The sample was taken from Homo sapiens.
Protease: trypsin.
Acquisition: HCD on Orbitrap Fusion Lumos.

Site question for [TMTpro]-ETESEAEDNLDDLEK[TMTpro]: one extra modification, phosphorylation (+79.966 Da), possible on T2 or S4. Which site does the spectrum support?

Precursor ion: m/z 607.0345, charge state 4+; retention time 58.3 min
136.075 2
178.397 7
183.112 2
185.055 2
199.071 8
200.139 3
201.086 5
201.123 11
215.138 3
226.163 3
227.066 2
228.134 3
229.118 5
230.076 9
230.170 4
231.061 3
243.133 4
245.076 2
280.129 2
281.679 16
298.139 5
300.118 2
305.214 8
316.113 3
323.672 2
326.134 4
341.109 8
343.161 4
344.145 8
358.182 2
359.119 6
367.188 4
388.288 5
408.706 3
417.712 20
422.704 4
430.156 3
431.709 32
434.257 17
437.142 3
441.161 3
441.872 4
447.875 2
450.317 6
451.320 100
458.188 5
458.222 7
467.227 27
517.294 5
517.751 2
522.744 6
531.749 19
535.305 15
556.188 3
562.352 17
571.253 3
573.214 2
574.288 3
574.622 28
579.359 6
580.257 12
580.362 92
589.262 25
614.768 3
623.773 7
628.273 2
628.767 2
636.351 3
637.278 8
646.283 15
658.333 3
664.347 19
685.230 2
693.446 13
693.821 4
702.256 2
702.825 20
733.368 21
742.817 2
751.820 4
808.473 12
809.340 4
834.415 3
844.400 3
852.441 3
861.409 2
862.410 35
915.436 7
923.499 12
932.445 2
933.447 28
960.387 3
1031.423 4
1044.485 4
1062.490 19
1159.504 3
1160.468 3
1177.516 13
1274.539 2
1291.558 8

site: S4 | peptide: [TMTpro]-ETES[Phospho]EAEDNLDDLEK[TMTpro]. S4 accounts for b2 at 535.305 and b3 at 664.347, which T2 cannot do.

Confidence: 99%
Identified fragments:
int NL-CO	200.139
int EA	201.086
int LD-CO	201.123
int LE-CO	215.138
y1^2+	226.163
int ED-H2O	227.066
int NL	228.134
int LD	229.118
int DN	230.076
int DD	231.061
int LE	243.133
int ED	245.076
y2-H2O^2+	281.679
intact tag	305.214
int AED	316.113
int EDN-H2O	341.109
int DNL	343.161
int LDD	344.145
int EDN	359.119
int AEDN	430.156
b1	434.257
y1	451.320
int DNLD	458.188
b2-H2O	517.294
b2	535.305
y2-H2O	562.352
y2	580.362
a3	636.351
b3	664.347
y3	693.446
y10^2+	733.368
y4	808.473
b5-H3PO4	862.410
y5	923.499
b6-H3PO4	933.447
b5	960.387
b6	1031.423
b7-H3PO4	1062.490
b7	1160.468
b8-H3PO4	1177.516
b9-H3PO4	1291.558